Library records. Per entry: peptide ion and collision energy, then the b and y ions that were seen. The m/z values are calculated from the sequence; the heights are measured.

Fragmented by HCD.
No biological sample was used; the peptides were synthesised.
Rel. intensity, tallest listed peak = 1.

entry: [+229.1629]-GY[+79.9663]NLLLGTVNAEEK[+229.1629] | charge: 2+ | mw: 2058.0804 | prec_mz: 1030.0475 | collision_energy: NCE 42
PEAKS
287.19[0.33] = b1+
376.28[0.72] = y1+
505.32[0.45] = y2+
530.22[0.25] = b2+
634.36[0.22] = y3+
644.26[1.00] = b3+
705.40[0.20] = y4+
757.35[0.96] = b4+
819.44[0.22] = y5+
870.43[0.61] = b5+
918.51[0.11] = y6+
983.52[0.21] = b6+
1019.56[0.06] = y7+
1040.54[0.07] = b7+
1076.58[0.22] = y8+
1189.66[0.10] = y9+
1240.65[0.01] = b9+
1302.75[0.04] = y10+
1354.70[0.03] = b10+
//

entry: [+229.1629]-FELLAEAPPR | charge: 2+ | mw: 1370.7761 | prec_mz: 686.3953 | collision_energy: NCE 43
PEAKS
175.12[0.32] = y1+
272.17[0.15] = y2+
369.22[0.50] = y3+
377.24[0.29] = b1+
440.26[1.00] = y4+
506.28[0.71] = b2+
569.30[0.06] = y5+
619.37[0.60] = b3+
640.34[0.11] = y6+
732.45[0.54] = b4+
753.43[0.11] = y7+
803.49[0.42] = b5+
866.51[0.16] = y8+
932.53[0.39] = b6+
995.55[0.11] = y9+
1003.57[0.12] = b7+
//

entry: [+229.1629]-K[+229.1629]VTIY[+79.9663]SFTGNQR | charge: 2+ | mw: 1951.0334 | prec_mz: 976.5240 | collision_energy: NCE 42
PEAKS
175.12[0.54] = y1+
303.18[0.21] = y2+
417.22[0.09] = y3+
474.24[0.30] = y4+
575.29[0.15] = y5+
587.43[1.00] = b1+
615.85[0.09] = b6++
686.50[0.30] = b2+
722.36[0.08] = y6+
787.54[0.23] = b3+
809.39[0.12] = y7+
900.63[0.19] = b4+
1266.55[0.08] = y10+
1365.62[0.05] = y11+
1777.93[0.08] = b11+
//

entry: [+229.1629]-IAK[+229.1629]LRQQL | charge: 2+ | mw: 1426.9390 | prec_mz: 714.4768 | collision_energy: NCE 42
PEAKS
343.25[1.00] = b1+
414.29[0.53] = b2+
442.82[0.18] = b4++
520.87[0.29] = b5++
543.35[0.19] = y7++
544.32[0.28] = y4+
584.90[0.34] = b6++
648.93[0.27] = b7++
771.55[0.22] = b3+
1014.66[0.19] = y6+
1085.70[0.89] = y7+
//

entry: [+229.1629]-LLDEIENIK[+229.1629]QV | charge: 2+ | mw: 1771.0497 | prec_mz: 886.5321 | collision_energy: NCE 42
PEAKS
343.25[0.90] = b1+
456.34[0.33] = b2+
571.37[1.00] = b3+
603.40[0.46] = y3+
700.41[0.66] = b4+
716.49[0.12] = y4+
763.96[0.10] = b9++
813.49[0.30] = b5+
827.99[0.05] = b10++
830.53[0.16] = y5+
942.53[0.32] = b6+
959.57[0.15] = y6+
1056.58[0.38] = b7+
1072.66[0.04] = y7+
1169.66[0.11] = b8+
1201.70[0.08] = y8+
1316.73[0.05] = y9+
1429.81[0.04] = y10+
//

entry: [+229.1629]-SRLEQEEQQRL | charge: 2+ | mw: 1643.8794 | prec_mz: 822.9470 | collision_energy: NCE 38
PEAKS
288.20[0.14] = y2+
317.20[0.20] = b1+
416.26[0.13] = y3+
473.30[0.35] = b2+
486.77[0.18] = b6++
544.32[0.70] = y4+
551.29[0.37] = b7++
586.39[0.11] = b3+
615.32[0.32] = b8++
673.36[0.49] = y5+
679.35[0.61] = b9++
715.43[0.47] = b4+
757.40[1.00] = b10++
930.46[0.44] = y7+
972.53[0.43] = b6+
1059.51[0.26] = y8+
1101.57[0.51] = b7+
1172.59[0.34] = y9+
1357.69[0.27] = b9+
//

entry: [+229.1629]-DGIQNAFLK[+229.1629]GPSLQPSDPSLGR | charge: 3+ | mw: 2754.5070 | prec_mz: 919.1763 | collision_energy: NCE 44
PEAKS
175.12[0.15] = y1+
232.14[0.04] = y2+
345.20[0.15] = b1+
402.22[0.22] = b2+
432.26[0.03] = y4+
515.30[0.17] = b3+
529.31[1.00] = y5+
643.36[0.14] = b4+
723.43[0.02] = b9++
751.94[0.02] = b10++
757.40[0.20] = b5+
828.44[0.17] = b6+
843.98[0.01] = b12++
975.51[0.09] = b7+
1088.59[0.03] = b8+
1253.65[0.01] = y12+
1310.67[0.02] = y13+
//

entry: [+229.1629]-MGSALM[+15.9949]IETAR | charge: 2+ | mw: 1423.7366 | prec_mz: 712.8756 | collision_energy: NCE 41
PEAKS
175.12[1.00] = y1+
246.16[0.30] = y2+
347.20[0.39] = y3+
361.21[0.25] = b1+
418.23[0.14] = b2+
476.25[0.06] = y4+
504.26[0.02] = y9++
505.26[0.31] = b3+
576.30[0.63] = b4+
589.33[0.14] = y5+
689.39[0.49] = b5+
836.42[0.05] = b6+
//

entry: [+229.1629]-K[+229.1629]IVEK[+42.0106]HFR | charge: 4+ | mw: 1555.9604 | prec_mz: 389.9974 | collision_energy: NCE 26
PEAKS
175.12[0.20] = y1+
230.13[0.26] = y3++
294.22[0.05] = b1++
315.18[0.59] = y4++
322.19[0.65] = y2+
350.76[0.21] = b2++
400.29[0.26] = b3++
412.60[0.15] = b6+++
459.25[0.51] = y3+
461.62[0.04] = b7+++
464.82[1.00] = b4++
549.87[0.34] = b5++
618.40[0.03] = b6++
629.35[0.07] = y4+
758.39[0.08] = y5+
//

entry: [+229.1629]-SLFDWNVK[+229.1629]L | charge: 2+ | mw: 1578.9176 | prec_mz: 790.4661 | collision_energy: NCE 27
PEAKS
317.20[0.19] = b1+
430.29[0.25] = b2+
489.36[0.30] = y2+
577.35[0.16] = b3+
588.43[0.11] = y3+
692.38[1.00] = b4+
702.47[0.12] = y4+
724.92[0.63] = b8++
878.46[0.07] = b5+
888.55[0.70] = y5+
992.50[0.09] = b6+
1003.58[0.13] = y6+
1091.57[0.14] = b7+
1150.65[0.13] = y7+
1263.73[0.05] = y8+
//

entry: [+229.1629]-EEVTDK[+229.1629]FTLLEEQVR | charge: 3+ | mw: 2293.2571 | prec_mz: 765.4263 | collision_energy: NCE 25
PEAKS
175.12[0.13] = y1+
274.19[0.02] = y2+
359.21[0.07] = b1+
402.25[0.10] = y3+
488.26[0.08] = b2+
531.29[0.16] = y4+
580.83[0.10] = b6++
587.32[0.03] = b3+
654.37[0.12] = b7++
660.33[0.04] = y5+
688.37[0.02] = b4+
704.89[0.08] = b8++
746.44[1.00] = y10++
761.43[0.12] = b9++
773.42[0.05] = y6+
803.40[0.52] = b5+
803.95[0.06] = y11++
817.97[0.13] = b10++
854.48[0.05] = y12++
882.50[0.25] = b11++
886.50[0.05] = y7+
904.01[0.09] = y13++
947.02[0.21] = b12++
968.53[0.11] = y14++
987.55[0.05] = y8+
1011.05[0.13] = b13++
1060.58[0.15] = b14++
1134.62[0.04] = y9+
//

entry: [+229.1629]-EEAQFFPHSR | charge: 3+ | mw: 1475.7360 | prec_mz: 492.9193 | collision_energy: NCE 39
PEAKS
175.12[0.13] = y1+
200.11[0.09] = y3++
248.63[0.21] = y4++
262.15[0.13] = y2+
359.21[0.11] = b1+
399.21[0.21] = y3+
488.26[0.41] = b2+
496.26[1.00] = y4+
559.29[0.45] = b3+
643.33[0.14] = y5+
687.35[0.68] = b4+
790.40[0.11] = y6+
834.42[0.13] = b5+
//

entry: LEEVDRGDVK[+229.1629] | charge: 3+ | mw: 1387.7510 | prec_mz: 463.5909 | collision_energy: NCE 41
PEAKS
243.13[0.39] = b2+
376.28[1.00] = y1+
402.25[0.73] = y5++
459.76[0.19] = y6++
475.34[0.85] = y2+
509.30[0.46] = y7++
573.82[0.79] = y8++
590.37[0.14] = y3+
638.34[0.66] = y9++
647.39[0.65] = y4+
//

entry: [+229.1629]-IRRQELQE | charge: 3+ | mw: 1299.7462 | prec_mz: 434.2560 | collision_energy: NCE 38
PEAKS
148.06[0.65] = y1+
276.12[0.09] = y2+
328.23[0.22] = b3++
392.26[0.09] = b4++
456.78[1.00] = b5++
513.32[0.70] = b6++
//